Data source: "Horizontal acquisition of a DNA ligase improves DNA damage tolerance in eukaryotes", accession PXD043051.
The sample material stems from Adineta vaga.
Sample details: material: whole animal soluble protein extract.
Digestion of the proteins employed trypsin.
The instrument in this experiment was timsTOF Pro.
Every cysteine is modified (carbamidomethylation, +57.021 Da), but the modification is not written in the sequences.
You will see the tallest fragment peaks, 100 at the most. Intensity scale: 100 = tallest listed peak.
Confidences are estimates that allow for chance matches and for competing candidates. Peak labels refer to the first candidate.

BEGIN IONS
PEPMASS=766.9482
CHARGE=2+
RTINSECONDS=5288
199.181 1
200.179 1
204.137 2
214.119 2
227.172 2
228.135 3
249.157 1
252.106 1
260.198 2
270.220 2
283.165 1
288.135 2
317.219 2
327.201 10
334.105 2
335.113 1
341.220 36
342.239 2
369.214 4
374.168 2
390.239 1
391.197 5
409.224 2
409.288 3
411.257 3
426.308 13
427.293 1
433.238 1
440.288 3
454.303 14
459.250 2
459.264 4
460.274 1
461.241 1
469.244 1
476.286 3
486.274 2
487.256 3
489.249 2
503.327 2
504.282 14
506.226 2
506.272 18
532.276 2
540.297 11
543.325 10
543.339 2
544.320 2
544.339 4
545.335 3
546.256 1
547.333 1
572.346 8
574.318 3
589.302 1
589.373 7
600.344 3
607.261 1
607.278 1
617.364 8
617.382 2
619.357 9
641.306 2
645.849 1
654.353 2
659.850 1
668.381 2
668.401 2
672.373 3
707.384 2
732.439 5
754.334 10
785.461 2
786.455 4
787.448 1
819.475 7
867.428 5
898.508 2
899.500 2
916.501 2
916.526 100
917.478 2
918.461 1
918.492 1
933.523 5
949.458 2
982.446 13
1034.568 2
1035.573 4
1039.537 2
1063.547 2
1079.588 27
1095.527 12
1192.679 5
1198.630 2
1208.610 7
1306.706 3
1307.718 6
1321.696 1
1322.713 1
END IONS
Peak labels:
* 409.224 = y3
* 506.272 = y4
* 619.357 = y5
* 732.439 = y6
* 819.475 = y7
* 916.526 = y8
* 1079.588 = y9
* 540.297 = y9(2+)
* 1192.679 = y10
* 1306.706 = y11
* 227.172 = b2
* 341.220 = b3
* 454.303 = b4
* 617.364 = b5
* 489.249 = y4-17
* 898.508 = y8-18
* 899.500 = y8-17
* 600.344 = b5-17
* 199.181 = a2
* 426.308 = a4
* 589.373 = a5
* 228.135 = LN internal
* 391.197 = NIY internal
* 411.257 = PSLL internal
* 461.241 = IYPS internal
* 504.282 = LNIY internal
Hits: {"LLNIYPSLLPSFR": 0.99}
Mods: none
Calculated monoisotopic mass: 1531.8762 Da
Precursor error: +3.6 ppm
Intensity explained: 59%
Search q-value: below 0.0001
Residues whose order the peaks leave open: S11-R13
Probably co-isolated: NVILIDLFTSDER/2 at m/z 767.91, with b2 214.119, b3 327.201, b4 440.288, b6 668.401, y6 754.334, y8 982.446, y9 1095.527, y10 1208.610, y11 1321.696